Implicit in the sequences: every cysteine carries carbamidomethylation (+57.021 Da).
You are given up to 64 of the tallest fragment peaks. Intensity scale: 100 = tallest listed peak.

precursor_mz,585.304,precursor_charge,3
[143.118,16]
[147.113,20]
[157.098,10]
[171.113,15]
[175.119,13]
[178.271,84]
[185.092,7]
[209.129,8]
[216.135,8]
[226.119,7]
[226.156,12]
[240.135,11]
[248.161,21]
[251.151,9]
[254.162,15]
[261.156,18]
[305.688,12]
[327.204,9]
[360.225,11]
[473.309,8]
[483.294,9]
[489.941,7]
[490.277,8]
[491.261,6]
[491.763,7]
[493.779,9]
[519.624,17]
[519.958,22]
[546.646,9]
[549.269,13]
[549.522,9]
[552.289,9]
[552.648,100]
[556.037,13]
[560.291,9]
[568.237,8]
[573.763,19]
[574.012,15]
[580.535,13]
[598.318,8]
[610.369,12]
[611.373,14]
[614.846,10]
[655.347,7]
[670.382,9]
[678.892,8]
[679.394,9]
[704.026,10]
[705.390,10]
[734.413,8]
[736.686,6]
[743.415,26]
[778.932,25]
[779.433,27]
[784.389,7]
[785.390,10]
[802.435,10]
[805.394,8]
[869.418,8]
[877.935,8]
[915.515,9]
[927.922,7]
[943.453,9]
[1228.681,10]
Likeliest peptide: VAEKLEALS[Phospho]VKEETK (0.90); or VAEKLEALSVKEET[Phospho]K (0.05)
These differ only in where the modification sits.
Matched intensity: 37%
Stretches of unproven order: V1-A2, E3-E6, A7-E13
Fragment annotation, taking the likeliest candidate: a2 = 143.118, y1 = 147.113, b2 = 171.113, y2 = 248.161, y9-98^2 = 493.779, b10-17^2 = 552.289, p-98^3 = 552.648, y11-98^2 = 614.846, b6 = 670.382, y12-98^2 = 678.892, y12-98^2 iso1 = 679.394, y13-98^2 = 743.415, y14-98^2 = 778.932, y14-98^2 iso1 = 779.433, y7-98 = 802.435, y8-98 = 915.515, y11-98 = 1228.681

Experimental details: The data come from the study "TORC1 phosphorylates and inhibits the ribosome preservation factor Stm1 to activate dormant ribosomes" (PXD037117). The study covers Saccharomyces cerevisiae and Homo sapiens. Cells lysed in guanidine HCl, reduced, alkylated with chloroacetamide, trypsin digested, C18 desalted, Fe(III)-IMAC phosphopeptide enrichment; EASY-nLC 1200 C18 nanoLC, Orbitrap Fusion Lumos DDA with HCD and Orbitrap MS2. Experimental condition: extract: phosphopeptides (Fe(III)-IMAC enrichment). Data were collected on Orbitrap Fusion Lumos.